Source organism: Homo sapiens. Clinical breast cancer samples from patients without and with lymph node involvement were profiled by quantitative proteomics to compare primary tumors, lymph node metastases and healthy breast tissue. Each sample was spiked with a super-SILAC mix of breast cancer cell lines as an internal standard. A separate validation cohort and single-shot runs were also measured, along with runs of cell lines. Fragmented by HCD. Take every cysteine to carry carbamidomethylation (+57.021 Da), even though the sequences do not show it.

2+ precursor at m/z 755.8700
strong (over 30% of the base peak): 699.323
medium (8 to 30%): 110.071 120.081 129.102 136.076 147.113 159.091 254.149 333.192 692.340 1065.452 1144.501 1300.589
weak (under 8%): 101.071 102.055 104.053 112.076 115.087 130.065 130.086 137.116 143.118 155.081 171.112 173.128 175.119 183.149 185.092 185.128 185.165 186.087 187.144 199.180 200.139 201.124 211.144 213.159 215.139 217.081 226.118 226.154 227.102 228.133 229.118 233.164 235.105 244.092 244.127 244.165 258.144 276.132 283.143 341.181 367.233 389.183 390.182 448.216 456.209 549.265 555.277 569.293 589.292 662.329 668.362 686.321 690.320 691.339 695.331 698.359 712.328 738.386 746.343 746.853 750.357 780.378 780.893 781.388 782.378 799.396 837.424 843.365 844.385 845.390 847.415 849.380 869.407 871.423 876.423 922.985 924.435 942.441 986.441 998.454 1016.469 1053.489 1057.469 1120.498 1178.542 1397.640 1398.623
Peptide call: IPRSDVMYTDWK
Estimated confidence: 0.99
Modified residues: none
Explained intensity: 50%
Cleavages seen: 11 of 11
Taxon: Homo sapiens
Precursor neutral mass: 1509.725 Da
Residues the ladder does not order: none
Annotated peaks: 104.053 -> immonium M, 129.102 -> y1-H2O, 130.086 -> y1-NH3, 136.076 -> immonium Y, 147.113 -> y1, 159.091 -> immonium W, 183.149 -> a2, 211.144 -> b2, 217.081 -> TD internal, 333.192 -> y2, 448.216 -> y3, 549.265 -> y4, 668.362 -> b6, 690.320 -> y11-H2O++, 699.323 -> y11++, 712.328 -> y5, 746.853 -> p-H2O++, 781.388 -> b7-H2O, 782.378 -> b7-NH3, 843.365 -> y6, 924.435 -> y7-H2O, 942.441 -> y7, 1057.469 -> y8, 1144.501 -> y9, 1178.542 -> b10, 1300.589 -> y10, 1397.640 -> y11